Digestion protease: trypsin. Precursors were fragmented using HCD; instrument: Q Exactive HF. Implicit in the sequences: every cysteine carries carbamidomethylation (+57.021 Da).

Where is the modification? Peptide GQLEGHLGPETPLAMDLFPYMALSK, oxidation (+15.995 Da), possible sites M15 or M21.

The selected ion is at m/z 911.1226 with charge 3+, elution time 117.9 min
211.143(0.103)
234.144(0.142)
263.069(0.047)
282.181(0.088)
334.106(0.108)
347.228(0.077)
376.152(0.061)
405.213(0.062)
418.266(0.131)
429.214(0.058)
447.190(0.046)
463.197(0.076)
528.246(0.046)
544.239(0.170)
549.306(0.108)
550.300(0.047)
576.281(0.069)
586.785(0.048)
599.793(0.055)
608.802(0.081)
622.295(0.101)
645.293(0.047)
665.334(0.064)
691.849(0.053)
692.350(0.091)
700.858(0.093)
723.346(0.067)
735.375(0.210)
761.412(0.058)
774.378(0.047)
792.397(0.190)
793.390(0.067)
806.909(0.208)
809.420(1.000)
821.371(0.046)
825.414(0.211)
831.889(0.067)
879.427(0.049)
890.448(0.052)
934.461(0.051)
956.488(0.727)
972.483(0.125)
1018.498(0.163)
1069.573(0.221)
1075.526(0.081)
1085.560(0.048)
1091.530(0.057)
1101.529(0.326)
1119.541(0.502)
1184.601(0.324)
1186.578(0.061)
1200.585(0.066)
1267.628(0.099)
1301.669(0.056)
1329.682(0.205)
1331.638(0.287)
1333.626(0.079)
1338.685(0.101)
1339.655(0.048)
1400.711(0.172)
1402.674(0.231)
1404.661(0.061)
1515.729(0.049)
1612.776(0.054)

The modification resides on M15; written in full, GQLEGHLGPETPLAM[+15.9949]DLFPYMALSK. The site that agrees with y7 at 809.420, y8 at 956.488 and y10 at 1184.601 is M15 and not M21.

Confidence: 99%
Peaks accounted for:
234.144  y2
347.228  y3
418.266  y4
549.306  y5
809.420  y7
405.213  y7(2+)
956.488  y8
1069.573  y9
1184.601  y10
1331.638  y11
1402.674  y12
806.909  y14(2+)
622.295  b6
735.375  b7
792.397  b8
1018.498  b10
1119.541  b11
608.802  b12(2+)
1329.682  b13
665.334  b13(2+)
1400.711  b14
700.858  b14(2+)
774.378  b15(2+)
831.889  b16(2+)
1101.529  b11-H2O
599.793  b12-H2O(2+)
691.849  b14-H2O(2+)
692.350  b14-NH3(2+)
879.427  b17-H2O(2+)
211.143  internal PL
263.069  internal M[+15.9949]D
282.181  internal PLA
334.106  internal AM[+15.9949]D
376.152  internal M[+15.9949]DL
429.214  internal PLAM[+15.9949]
447.190  internal LAM[+15.9949]D
463.197  internal PYMA
544.239  internal PLAM[+15.9949]D
576.281  internal PYMAL